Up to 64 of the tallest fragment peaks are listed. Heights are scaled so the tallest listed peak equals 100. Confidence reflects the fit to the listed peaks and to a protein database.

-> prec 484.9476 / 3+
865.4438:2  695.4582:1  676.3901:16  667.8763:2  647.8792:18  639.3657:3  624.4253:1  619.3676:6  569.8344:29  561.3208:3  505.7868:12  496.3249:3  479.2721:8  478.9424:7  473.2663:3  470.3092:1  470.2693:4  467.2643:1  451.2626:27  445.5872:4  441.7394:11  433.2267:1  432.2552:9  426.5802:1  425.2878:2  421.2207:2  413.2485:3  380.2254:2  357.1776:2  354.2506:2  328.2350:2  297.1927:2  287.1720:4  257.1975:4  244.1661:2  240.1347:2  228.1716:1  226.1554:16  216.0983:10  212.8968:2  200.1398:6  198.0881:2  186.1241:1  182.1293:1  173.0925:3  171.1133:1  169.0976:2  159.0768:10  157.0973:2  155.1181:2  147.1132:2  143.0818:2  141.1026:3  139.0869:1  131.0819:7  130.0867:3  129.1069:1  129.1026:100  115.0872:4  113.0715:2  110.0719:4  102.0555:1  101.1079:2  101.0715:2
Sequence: TGGVKKPHRYRPG (near certain, 99%)
Monoisotopic mass: 1451.8110 Da | Intensity explained: 50% | Bonds covered: 7 of 12 | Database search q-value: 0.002 | Observed mass: 1451.821 Da
Assigned peaks: 101.1079 -> Imm-K; 110.0719 -> Imm-H; 131.0819 -> a2; 159.0768 -> b2; 173.0925 -> y2; 198.0881 -> b3-H2O; 216.0983 -> b3; 354.2506 -> int KKP; 413.2485 -> y10^3; 432.2552 -> y11^3; 433.2267 -> y7-NH3^2; 441.7394 -> y7^2; 451.2626 -> y12^3; 478.9424 -> precursor-H2O^3; 479.2721 -> precursor-NH3^3; 505.7868 -> y8^2; 561.3208 -> y9-NH3^2; 569.8344 -> y9^2; 619.3676 -> y10^2; 639.3657 -> y11-NH3^2; 647.8792 -> y11^2; 667.8763 -> y12-NH3^2; 676.3901 -> y12^2; 865.4438 -> y7-NH3

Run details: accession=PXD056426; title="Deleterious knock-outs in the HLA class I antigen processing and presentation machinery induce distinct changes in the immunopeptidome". Sample origin: Homo sapiens. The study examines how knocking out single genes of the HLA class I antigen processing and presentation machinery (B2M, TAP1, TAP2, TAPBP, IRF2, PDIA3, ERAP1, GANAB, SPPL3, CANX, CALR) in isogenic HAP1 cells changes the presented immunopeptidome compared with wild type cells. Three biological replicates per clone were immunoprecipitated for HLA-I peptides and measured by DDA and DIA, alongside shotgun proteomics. Take into account that no protease digestion was applied to these peptides. Setup: Q Exactive HF, HCD.